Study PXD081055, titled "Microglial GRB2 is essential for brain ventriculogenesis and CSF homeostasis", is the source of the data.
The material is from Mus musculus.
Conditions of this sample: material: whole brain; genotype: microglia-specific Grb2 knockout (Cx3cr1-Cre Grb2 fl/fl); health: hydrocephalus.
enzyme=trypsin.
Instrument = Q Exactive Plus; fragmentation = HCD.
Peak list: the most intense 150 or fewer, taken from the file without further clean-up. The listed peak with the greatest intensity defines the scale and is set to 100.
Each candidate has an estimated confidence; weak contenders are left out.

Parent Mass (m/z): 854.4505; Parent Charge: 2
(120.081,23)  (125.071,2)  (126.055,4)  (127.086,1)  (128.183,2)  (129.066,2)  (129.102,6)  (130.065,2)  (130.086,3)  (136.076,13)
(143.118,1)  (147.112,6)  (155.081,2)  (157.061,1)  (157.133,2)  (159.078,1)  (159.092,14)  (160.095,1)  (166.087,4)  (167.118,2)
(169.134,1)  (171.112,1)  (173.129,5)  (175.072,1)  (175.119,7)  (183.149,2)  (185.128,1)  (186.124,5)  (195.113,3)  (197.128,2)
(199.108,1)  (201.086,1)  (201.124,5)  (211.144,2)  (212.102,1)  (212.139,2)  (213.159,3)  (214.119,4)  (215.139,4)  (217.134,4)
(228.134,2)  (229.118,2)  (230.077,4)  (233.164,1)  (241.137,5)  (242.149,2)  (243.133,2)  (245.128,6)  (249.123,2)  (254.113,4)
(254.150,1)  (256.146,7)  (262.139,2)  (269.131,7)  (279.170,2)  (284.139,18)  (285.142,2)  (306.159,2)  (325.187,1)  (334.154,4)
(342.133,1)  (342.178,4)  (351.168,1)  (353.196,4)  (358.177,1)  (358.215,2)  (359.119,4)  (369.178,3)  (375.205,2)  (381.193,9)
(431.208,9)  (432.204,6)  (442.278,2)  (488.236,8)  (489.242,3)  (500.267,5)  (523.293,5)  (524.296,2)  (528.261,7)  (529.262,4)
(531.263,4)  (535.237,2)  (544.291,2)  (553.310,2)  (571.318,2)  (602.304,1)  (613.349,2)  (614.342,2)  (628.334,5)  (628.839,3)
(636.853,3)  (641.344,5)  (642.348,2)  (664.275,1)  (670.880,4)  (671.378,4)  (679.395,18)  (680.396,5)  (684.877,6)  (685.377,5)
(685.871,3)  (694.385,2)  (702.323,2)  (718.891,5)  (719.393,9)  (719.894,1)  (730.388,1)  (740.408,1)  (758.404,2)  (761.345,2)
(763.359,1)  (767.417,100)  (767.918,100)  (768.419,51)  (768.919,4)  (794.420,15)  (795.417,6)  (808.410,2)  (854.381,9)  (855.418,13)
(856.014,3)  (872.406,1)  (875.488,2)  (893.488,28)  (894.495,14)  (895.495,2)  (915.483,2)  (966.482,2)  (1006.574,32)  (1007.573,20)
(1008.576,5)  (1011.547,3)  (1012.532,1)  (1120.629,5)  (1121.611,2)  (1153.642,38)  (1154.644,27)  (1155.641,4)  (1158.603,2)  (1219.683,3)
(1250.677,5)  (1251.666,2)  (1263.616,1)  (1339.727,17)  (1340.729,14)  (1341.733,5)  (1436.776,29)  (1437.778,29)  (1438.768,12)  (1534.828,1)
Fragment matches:
120.081 → imm. F
157.061 → b2-18
159.092 → imm. W
160.095 → imm. W isotope
166.087 → y1
167.118 → PP-28 internal
175.072 → b2
195.113 → PP internal
213.159 → IV internal
217.134 → PF-28 internal
245.128 → PF internal
254.113 → b3-18
256.146 → PW-28 internal
279.170 → y2
284.139 → PW internal
285.142 → PW internal isotope
306.159 → WF-28 internal
334.154 → WF internal
351.168 → b4-18
358.215 → PFL internal
369.178 → b4
381.193 → PPW internal
431.208 → PWF internal
523.293 → y4
524.296 → y4 isotope
528.261 → PPWF internal
529.262 → PPWF internal isotope
544.291 → PWFI internal
641.344 → PPWFI internal
642.348 → PPWFI internal isotope
679.395 → y5
680.396 → y5 isotope
702.323 → b6
718.891 → y11^2+
767.417 → y12^2+
767.918 → y12^2+ isotope
768.419 → y12^2+ 2nd isotope
768.919 → y12^2+ 3rd isotope
794.420 → y6
795.417 → y6 isotope
893.488 → y7
894.495 → y7 isotope
895.495 → y7 2nd isotope
1006.574 → y8
1007.573 → y8 isotope
1008.576 → y8 2nd isotope
1153.642 → y9
1154.644 → y9 isotope
1155.641 → y9 2nd isotope
1339.727 → y10
1340.729 → y10 isotope
1341.733 → y10 2nd isotope
1436.776 → y11
1437.778 → y11 isotope
Top candidate: SSPPWFIVDRPFLF
Assignment confidence: almost certain
Mods: none | Error: +2.6 ppm | Intensity explained: 71% | Bond coverage: 11 of 13 | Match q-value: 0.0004 | Measured neutral mass: 1706.886 Da | Termini: one end was not made by the enzyme | Order not shown by the fragments: P11-F12